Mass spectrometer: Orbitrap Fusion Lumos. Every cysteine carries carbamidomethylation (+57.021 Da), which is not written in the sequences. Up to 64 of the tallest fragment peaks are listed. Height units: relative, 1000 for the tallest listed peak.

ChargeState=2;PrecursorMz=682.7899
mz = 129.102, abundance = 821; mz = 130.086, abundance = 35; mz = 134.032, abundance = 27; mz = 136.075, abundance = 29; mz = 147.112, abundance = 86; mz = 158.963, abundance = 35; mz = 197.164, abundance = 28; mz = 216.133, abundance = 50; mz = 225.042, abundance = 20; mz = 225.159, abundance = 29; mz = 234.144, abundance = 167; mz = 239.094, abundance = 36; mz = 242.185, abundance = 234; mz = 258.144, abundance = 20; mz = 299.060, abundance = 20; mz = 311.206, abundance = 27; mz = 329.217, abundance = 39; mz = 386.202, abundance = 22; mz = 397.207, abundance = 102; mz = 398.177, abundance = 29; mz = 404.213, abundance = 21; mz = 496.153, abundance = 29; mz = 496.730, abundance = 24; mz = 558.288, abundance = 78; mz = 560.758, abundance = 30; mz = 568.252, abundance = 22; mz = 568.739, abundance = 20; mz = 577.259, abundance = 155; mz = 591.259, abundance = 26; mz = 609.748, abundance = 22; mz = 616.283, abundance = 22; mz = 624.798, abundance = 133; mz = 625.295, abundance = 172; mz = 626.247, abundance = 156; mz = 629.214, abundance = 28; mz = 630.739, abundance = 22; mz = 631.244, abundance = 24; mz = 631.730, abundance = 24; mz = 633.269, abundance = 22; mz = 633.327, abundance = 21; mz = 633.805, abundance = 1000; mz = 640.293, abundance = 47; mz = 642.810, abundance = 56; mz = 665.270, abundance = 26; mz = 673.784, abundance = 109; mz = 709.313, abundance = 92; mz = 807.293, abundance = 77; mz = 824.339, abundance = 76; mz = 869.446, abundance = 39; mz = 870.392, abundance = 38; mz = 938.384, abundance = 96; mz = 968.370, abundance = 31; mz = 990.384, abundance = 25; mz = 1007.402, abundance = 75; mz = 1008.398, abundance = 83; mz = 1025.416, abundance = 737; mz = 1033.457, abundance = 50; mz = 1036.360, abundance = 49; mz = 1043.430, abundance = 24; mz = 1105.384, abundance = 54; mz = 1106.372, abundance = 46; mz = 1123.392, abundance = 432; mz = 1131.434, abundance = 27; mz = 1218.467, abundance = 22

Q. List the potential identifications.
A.
- LKSNDS(ph)NEYSK (confident, 99%)

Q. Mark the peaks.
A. {"y1-H2O": 129.102, "y1-NH3": 130.086, "immonium Y": 136.075, "y1": 147.112, "y2-H2O": 216.133, "b2-NH3": 225.159, "y2": 234.144, "b2": 242.185, "b3-H2O": 311.206, "b3": 329.217, "y3": 397.207, "b5": 558.288, "y10-H3PO4 2+": 577.259, "y10 2+": 626.247, "precursor-H3PO4 2+": 633.805, "y5": 640.293, "precursor-H2O 2+": 673.784, "y6-H3PO4": 709.313, "y6": 807.293, "y7-H3PO4": 824.339, "b8-H3PO4": 870.392, "y8-H3PO4": 938.384, "b8": 968.370, "y9-H3PO4": 1025.416, "b9-H3PO4": 1033.457, "y8": 1036.360, "y9-H2O": 1105.384, "y9-NH3": 1106.372, "y9": 1123.392, "b9": 1131.434, "b10": 1218.467}